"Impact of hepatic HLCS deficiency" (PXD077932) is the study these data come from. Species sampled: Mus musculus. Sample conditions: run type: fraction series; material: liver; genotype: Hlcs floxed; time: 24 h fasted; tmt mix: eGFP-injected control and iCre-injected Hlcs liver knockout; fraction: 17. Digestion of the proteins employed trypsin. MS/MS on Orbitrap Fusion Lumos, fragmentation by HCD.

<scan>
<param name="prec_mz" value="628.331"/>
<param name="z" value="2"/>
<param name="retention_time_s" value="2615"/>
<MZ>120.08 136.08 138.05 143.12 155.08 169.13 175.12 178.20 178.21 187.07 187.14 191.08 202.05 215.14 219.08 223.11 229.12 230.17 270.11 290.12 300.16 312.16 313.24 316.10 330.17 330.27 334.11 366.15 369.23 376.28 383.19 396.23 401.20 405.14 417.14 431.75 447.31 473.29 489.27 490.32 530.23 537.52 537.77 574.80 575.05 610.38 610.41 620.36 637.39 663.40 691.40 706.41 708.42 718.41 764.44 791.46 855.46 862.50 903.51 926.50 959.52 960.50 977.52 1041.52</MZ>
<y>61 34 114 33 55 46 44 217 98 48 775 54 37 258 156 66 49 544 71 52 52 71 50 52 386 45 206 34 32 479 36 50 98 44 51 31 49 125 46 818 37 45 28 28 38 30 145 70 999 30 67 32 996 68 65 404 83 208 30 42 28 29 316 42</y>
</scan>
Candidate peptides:
  TLDAM(ox)AFNK(tmt) [almost certain, 99%]
Explained intensity: 81%; Cleavages seen: 7 of 8; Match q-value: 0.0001; Species: Mus musculus; Residues the ladder does not order: T1-L2
Peaks accounted for:
637.39,y3
708.42,y4
490.32,y2
187.14,a2
230.17,whole tag
376.28,y1
791.46,y5-CH4SO
330.17,b3
977.52,y7-CH4SO
215.14,b2
862.50,y6-CH4SO
334.11,int(DAM(ox))
219.08,int(AM(ox))
473.29,y2-NH3
401.20,b4
855.46,y5
312.16,b3-H2O
620.36,y3-NH3
691.40,y4-NH3
120.08,Imm-F
191.08,int(AM(ox)-CO)
300.16,int(LDA)
290.12,int(AM(ox)A)
229.12,int(LD)
187.07,int(DA)
405.14,int(DAM(ox)A)
1041.52,y7
926.50,y6
530.23,b5-H2O
383.19,b4-H2O
366.15,int(M(ox)AF)